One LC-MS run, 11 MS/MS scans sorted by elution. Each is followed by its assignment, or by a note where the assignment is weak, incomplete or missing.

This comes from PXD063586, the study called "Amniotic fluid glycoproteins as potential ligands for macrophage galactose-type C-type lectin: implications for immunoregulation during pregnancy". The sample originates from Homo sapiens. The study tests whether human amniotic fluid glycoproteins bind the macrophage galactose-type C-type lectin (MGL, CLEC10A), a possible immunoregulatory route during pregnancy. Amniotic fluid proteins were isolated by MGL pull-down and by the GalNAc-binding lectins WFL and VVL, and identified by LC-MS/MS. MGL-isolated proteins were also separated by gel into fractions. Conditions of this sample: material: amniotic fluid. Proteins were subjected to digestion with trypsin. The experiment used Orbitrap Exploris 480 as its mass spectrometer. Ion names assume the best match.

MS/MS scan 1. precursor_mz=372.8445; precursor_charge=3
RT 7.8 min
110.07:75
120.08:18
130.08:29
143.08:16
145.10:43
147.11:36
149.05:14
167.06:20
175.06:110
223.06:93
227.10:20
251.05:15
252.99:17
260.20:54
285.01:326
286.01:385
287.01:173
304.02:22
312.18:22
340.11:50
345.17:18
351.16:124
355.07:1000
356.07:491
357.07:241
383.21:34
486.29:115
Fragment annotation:
147.11 → y1 +K
260.20 → y2 +L
486.29 → y4 +PE
312.18 → y5^2 +H
383.21 → y7^2 +AA
251.05 → b2 +TC[+45.9877]
223.06 → a2
110.07 → immonium H
Ranking:
- TC[+45.9877]TAAHPELK	0.90
Monoisotopic mass: 1115.5104 Da | Backbone bonds with an ion: 6 of 9 | Neutral mass: 1115.512 Da | Specificity: one end was not made by the enzyme

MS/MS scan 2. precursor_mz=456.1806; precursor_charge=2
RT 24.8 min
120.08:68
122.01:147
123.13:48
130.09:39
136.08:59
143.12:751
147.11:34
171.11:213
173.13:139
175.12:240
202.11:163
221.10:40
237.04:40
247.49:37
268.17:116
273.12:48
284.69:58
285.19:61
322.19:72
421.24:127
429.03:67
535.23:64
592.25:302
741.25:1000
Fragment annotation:
175.12 → y1 +R
535.23 → y4 +NMD
592.25 → y5 +G
741.25 → y6 +C[+45.9877]
171.11 → b2 +GL
273.12 → y2-17
143.12 → a2
Ranking:
- GLC[+45.9877]GNMDR	0.99
Monoisotopic mass: 910.3459 Da | Backbone bonds with an ion: 4 of 7 | Protein match: IgGFc-binding protein (FCGBP, Q9Y6R7) | Organism: Homo sapiens | Neutral mass: 910.347 Da | Specificity: one end was not made by the enzyme

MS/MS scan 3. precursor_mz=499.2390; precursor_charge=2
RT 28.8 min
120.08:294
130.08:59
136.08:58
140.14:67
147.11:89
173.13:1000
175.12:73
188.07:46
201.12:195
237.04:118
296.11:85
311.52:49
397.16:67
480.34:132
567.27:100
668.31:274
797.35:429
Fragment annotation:
147.11 → y1 +K
296.11 → y2 +C[+45.9877]
397.16 → y3 +T
567.27 → y5 +GL
668.31 → y6 +T
797.35 → y7 +E
201.12 → b2 +SL
130.08 → y1-17
173.13 → a2
Ranking:
- SLETGLTC[+45.9877]K	0.99
Monoisotopic mass: 996.4620 Da | Backbone bonds with an ion: 6 of 8 | Protein match: Mucin-5B (MUC5B, Q9HC84) | Organism: Homo sapiens | Neutral mass: 996.463 Da | Specificity: one end was not made by the enzyme

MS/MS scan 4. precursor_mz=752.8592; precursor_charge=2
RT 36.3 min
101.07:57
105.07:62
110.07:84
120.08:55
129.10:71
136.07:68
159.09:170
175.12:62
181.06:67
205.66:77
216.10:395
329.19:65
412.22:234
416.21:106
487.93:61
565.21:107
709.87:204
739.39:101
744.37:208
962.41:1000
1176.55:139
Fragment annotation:
416.21 → y4
565.21 → y5 +C[+45.9877]
962.41 → y9
1176.55 → y11 +TL
216.10 → b2 +SQ
329.19 → b3 +L
129.10 → y1-18
412.22 → b4-18
101.07 → immonium Q
Ranking:
- SQLTLPATQC[+45.9877]PDGK	0.90
Monoisotopic mass: 1503.7062 Da | Backbone bonds with an ion: 5 of 13 | Neutral mass: 1503.704 Da | Specificity: one end was not made by the enzyme

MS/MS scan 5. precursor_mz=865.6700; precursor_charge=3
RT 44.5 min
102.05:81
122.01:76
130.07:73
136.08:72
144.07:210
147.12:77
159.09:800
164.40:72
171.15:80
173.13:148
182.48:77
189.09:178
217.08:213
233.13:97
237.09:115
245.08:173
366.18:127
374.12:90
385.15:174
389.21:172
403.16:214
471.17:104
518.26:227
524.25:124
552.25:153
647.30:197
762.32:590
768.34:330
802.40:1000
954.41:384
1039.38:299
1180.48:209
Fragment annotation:
389.21 → y3 +NQK
518.26 → y4 +E
647.30 → y5 +E
762.32 → y6 +D
1039.38 → y8 +C[+45.9877]Q
217.08 → b2 +DT
403.16 → b3 +W
768.34 → b6 +VEH
954.41 → b7 +W
385.15 → b3-18
189.09 → a2
245.08 → ED internal
366.18 → VEH internal
374.12 → EED internal
471.17 → PEED internal
552.25 → WVEH internal
102.05 → immonium E
159.09 → immonium W
Ranking:
- DTWVEHWPEEDEC[+45.9877]QDEENQK as its M+3 isotope	0.99
Monoisotopic mass: 2590.9853 Da | Backbone bonds with an ion: 9 of 19 | Protein match: Complement C3 (C3, P01024) | Organism: Homo sapiens | Neutral mass: 2593.988 Da (M+3 peak)

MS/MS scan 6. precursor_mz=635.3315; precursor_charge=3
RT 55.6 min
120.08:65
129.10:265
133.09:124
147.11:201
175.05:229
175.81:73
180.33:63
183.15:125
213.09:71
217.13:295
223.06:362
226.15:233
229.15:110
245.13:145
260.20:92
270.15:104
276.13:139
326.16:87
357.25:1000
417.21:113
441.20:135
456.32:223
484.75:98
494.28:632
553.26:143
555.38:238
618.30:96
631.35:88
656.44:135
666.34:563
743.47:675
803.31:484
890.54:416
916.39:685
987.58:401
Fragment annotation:
147.11 → y1 +K
260.20 → y2 +L
357.25 → y3 +P
456.32 → y4 +V
656.44 → y6 +TV
743.47 → y7 +S
890.54 → y8 +F
987.58 → y9 +P
803.31 → b7
916.39 → b8 +L
129.10 → y1-18
223.06 → a2
217.13 → PF-28 internal
226.15 → PK internal
245.13 → PF internal
441.20 → PDDL internal
553.26 → PKPDD internal
631.35 → PFSTVV internal
666.34 → PKPDDL internal
120.08 → immonium F
Ranking:
- TC[+45.9877]PKPDDLPFSTVVPLK as its M+1 isotope	0.99
Monoisotopic mass: 1901.9631 Da | Backbone bonds with an ion: 9 of 16 | Protein match: Beta-2-glycoprotein 1 (APOH, P02749) | Organism: Homo sapiens | Neutral mass: 1902.973 Da (M+1 peak)

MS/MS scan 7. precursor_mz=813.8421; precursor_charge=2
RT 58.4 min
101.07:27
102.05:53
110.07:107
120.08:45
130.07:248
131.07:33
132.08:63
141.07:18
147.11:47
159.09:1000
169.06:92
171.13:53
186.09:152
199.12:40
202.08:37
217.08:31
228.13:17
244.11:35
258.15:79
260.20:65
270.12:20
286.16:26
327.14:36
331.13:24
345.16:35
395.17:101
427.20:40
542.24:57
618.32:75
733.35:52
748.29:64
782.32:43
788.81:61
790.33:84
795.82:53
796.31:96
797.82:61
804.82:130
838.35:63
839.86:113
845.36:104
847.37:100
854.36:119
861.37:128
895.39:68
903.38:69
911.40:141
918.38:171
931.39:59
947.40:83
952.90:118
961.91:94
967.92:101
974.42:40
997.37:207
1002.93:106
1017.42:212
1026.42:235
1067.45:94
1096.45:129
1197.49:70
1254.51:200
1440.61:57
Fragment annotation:
147.11 → y1 +K
260.20 → y2 +I
618.32 → y5 +GWD
733.35 → y6 +D
997.37 → y8 +C[+45.9877]D
1096.45 → y9 +V
1197.49 → y10 +T
1254.51 → y11 +G
1440.61 → y12 +W
186.09 → b2 +GQ
169.06 → b2-17
804.82 → prec-17^2
327.14 → WGT-18 internal
345.16 → WGT internal
101.07 → immonium Q
159.09 → immonium W
Ranking:
- GQWGTVC[+45.9877]DDGWDIK as its M+1 isotope	0.99
Monoisotopic mass: 1624.6650 Da | Backbone bonds with an ion: 9 of 13 | Protein match: CD5 antigen-like (CD5L, O43866) | Organism: Homo sapiens | Neutral mass: 1625.670 Da (M+1 peak)

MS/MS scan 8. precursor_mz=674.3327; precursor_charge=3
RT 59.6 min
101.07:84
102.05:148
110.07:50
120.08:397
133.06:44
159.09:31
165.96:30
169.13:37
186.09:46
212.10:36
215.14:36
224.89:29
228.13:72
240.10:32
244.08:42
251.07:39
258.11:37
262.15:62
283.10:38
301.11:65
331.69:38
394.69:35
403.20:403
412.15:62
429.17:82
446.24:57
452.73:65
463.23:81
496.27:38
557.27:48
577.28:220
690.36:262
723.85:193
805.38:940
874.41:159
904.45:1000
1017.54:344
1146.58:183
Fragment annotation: none
Ranking: no peptide assigned
Neutral mass: 2019.976 Da

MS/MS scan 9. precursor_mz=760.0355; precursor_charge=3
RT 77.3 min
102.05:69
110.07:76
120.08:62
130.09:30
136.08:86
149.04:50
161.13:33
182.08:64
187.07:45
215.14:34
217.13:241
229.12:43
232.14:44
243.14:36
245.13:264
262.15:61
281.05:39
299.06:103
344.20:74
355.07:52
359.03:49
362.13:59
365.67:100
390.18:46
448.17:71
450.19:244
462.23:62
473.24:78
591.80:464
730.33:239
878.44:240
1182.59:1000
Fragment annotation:
232.14 → y2 +GR
462.23 → y4 +TE
730.33 → y6 +HM
365.67 → y6^2
1182.59 → y10
591.80 → y10^2
245.13 → b2 +PF
344.20 → b3 +V
473.24 → b4 +E
217.13 → a2
187.07 → EG internal
229.12 → VE internal
102.05 → immonium E
110.07 → immonium H
120.08 → immonium F
136.08 → immonium Y
Ranking:
- PFVEMYSEIPEIIHMTEGR	0.90
Monoisotopic mass: 2277.0810 Da | Backbone bonds with an ion: 7 of 18 | Protein match: Vascular endothelial growth factor receptor 1 (FLT1, P17948) | Organism: Homo sapiens | Neutral mass: 2277.085 Da

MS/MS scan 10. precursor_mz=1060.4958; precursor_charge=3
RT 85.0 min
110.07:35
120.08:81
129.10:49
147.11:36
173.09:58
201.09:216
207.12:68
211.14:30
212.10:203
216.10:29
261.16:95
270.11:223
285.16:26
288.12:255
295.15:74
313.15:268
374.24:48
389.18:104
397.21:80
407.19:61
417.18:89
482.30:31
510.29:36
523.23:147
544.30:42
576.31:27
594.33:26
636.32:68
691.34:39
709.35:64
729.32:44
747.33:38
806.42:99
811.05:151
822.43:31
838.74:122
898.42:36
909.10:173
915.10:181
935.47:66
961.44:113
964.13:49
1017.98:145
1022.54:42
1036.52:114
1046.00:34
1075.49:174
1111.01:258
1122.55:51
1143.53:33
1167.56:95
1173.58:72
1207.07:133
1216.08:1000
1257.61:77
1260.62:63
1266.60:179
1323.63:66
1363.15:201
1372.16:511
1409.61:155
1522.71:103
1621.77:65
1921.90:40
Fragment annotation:
147.11 → y1 +K
261.16 → y2 +N
374.24 → y3 +L
523.23 → y4 +C[+45.9877]
636.32 → y5 +I
806.42 → y7 +GL
935.47 → y8 +E
1036.52 → y9 +T
1173.58 → y10 +H
1260.62 → y11 +S
1409.61 → y12 +C[+45.9877]
1522.71 → y13 +I
1621.77 → y14 +V
1921.90 → y17 +GQD
961.44 → y17^2
1017.98 → y18^2 +L
1075.49 → y19^2 +D
1111.01 → y20^2 +A
1167.56 → y21^2 +L
1216.08 → y22^2 +P
1266.60 → y23^2 +T
1323.63 → y24^2 +N
1372.16 → y25^2 +P
964.13 → y26^3 +F
201.09 → b2 +AE
288.12 → b3 +S
747.33 → b7
1143.53 → b11
129.10 → y1-18
1207.07 → y22-18^2
1257.61 → y23-18^2
1363.15 → y25-18^2
270.11 → b3-18
417.18 → b4-18
729.32 → b7-18
173.09 → a2
212.10 → PN internal
216.10 → NT internal
313.15 → PNT internal
397.21 → PLAD internal
594.33 → PNTPLA internal
110.07 → immonium H
120.08 → immonium F
Ranking:
- AESFPNTPLADLGQDVIC[+45.9877]SHTEGLIC[+45.9877]LNK as its M+2 isotope	0.99
Monoisotopic mass: 3176.4651 Da | Backbone bonds with an ion: 24 of 28 | Protein match: Mucin-5AC (MUC5AC, P98088) | Organism: Homo sapiens | Neutral mass: 3178.466 Da (M+2 peak)

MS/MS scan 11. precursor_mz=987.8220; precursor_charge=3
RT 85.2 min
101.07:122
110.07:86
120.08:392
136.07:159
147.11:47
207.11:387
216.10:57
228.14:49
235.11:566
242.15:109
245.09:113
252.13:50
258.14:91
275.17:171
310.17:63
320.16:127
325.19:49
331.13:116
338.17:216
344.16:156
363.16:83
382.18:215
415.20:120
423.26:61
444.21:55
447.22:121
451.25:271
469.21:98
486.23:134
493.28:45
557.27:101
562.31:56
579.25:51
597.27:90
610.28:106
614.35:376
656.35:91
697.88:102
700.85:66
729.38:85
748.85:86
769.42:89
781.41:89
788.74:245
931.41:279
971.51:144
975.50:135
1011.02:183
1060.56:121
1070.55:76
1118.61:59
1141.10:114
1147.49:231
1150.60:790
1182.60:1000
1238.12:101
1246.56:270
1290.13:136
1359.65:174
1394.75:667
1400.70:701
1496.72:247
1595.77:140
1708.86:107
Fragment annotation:
147.11 → y1 +K
275.17 → y2 +Q
447.22 → y4 +GD
610.28 → y5 +Y
931.41 → y8 +GTY
1147.49 → y10 +TD
1246.56 → y11 +V
1359.65 → y12 +L
1496.72 → y13 +H
748.85 → y13^2
1595.77 → y14 +V
1708.86 → y15 +I
975.50 → y18^2 +AAV
1011.02 → y19^2 +A
1060.56 → y20^2 +V
1182.60 → y22^2 +PM[+15.9949]
1290.13 → y24^2 +SQ
235.11 → b2 +AY
382.18 → b3 +F
469.21 → b4 +S
597.27 → b5 +Q
258.14 → y2-17
1150.60 → y22-64^2
1238.12 → y23-17^2
579.25 → b5-18
216.10 → SQ internal
242.15 → VAA internal
245.09 → PM[+15.9949] internal
344.16 → PM[+15.9949]V internal
363.16 → FSQ internal
415.20 → PM[+15.9949]VA internal
557.27 → PM[+15.9949]VAAA internal
101.07 → immonium Q
110.07 → immonium H
120.08 → immonium F
136.07 → immonium Y
Ranking:
- AYFSQPM[+15.9949]VAAAVIVHLVTDGTYYGDQK as its M+1 isotope	0.99
Monoisotopic mass: 2959.4426 Da | Backbone bonds with an ion: 18 of 26 | Protein match: Pappalysin-1 (PAPPA, Q13219) | Organism: Homo sapiens | Neutral mass: 2960.444 Da (M+1 peak)